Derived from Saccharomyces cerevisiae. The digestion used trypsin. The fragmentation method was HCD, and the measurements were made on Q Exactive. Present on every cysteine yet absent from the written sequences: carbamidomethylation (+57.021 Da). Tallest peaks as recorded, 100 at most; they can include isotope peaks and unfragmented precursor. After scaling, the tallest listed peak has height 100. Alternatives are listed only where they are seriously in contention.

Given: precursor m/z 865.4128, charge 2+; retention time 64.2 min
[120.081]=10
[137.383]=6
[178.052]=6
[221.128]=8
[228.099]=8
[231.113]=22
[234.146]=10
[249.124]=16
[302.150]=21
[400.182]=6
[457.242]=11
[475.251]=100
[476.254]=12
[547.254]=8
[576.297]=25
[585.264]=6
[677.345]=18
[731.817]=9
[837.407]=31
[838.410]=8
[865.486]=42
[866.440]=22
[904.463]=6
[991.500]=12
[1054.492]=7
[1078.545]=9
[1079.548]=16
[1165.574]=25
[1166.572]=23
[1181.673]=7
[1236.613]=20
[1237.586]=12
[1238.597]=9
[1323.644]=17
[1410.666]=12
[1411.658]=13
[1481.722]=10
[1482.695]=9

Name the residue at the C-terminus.
That is lysine (K).

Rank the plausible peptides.
FTASSASSSNLTTPGSSK (prob. 0.99)

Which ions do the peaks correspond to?
mz,ion
120.081,imm. F
221.128,a(2)
231.113,b(2)-H2O
234.146,y(2)
249.124,b(2)
302.150,b(3)-H2O
457.242,y(5)-H2O
475.251,y(5)
476.254,y(5) iso1
547.254,b(6)-H2O
576.297,y(6)
677.345,y(7)
904.463,y(9)
991.500,y(10)
1078.545,y(11)
1165.574,y(12)
1166.572,y(12) iso1
1236.613,y(13)
1237.586,b(13)-H2O
1238.597,b(13)-H2O iso1
1323.644,y(14)
1410.666,y(15)
1411.658,y(15) iso1
1481.722,y(16)

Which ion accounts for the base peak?
That peak, m/z 475.251, is y(5): the last 5 residues (PGSSK), charge 1+.

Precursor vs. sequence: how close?
theoretical_mz=865.4156; error=-3.2 ppm.